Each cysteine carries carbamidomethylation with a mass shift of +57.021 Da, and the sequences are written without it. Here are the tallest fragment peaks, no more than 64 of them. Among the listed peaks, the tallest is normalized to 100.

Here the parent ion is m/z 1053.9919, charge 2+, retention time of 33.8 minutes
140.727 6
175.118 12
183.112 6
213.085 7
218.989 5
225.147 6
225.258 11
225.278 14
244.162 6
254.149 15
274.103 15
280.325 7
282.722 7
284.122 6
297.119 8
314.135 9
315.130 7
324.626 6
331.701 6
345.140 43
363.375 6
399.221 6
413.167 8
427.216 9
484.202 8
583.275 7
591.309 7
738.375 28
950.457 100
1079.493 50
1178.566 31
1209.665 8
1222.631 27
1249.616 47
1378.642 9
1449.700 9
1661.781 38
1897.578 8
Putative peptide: ASLSSPDAEAVEPDFSSIER
How sure: firm, 99%
Other candidates: none
Elemental formula: C89H139N23O36; Theoretical neutral mass: 2105.9753 Da; Precursor mass error: -2.9 ppm; Share of listed intensity explained: 64%; Backbone bonds with an ion: 10 of 19; Protein: Inverted formin-2 (INF2, Q27J81); Species: Homo sapiens; Measured neutral mass: 2105.969 Da; Stretches of unproven order: A1-S5, P6-D7, P13-D14, S16-E19
Fragment matches:
175.118  y1
213.085  internal PD
244.162  a3
254.149  b3-H2O
284.122  internal PDA
413.167  internal PDAE
484.202  internal PDAEA
583.275  internal PDAEAV
591.309  y5
738.375  y6
950.457  y8
1079.493  y9
1178.566  y10
1249.616  y11
1378.642  y12
1449.700  y13
1661.781  y15

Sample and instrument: The sample material stems from Homo sapiens. Conditions of this sample: material: primary proximal tubular epithelial cells; method: SILAC spike-in (heavy reference), Q Exactive. Fragmentation mode: HCD.